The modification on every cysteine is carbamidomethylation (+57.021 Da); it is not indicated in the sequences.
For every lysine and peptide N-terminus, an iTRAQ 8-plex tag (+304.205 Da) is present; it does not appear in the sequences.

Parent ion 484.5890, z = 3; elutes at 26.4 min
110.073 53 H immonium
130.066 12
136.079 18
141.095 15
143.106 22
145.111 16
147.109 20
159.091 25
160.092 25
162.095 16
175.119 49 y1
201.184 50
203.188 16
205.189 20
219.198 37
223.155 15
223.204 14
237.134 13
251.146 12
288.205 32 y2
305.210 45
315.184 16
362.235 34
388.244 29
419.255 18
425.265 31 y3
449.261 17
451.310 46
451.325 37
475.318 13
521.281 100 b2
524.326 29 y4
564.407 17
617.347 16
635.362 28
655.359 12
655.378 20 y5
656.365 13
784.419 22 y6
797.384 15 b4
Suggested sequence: TDFEMVHLR
Estimated confidence: very high
PTMs: only the fixed ones; Elemental formula: C57[13C]7H102N17[15N]O18S; Error: -6.4 ppm; Species: Felis catus

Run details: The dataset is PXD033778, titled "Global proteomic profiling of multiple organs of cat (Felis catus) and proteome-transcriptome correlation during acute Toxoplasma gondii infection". The sample was sourced from Felis catus. Sample details: time: 7 days post-infection. Enzyme: trypsin. Analysis was carried out on TripleTOF 5600.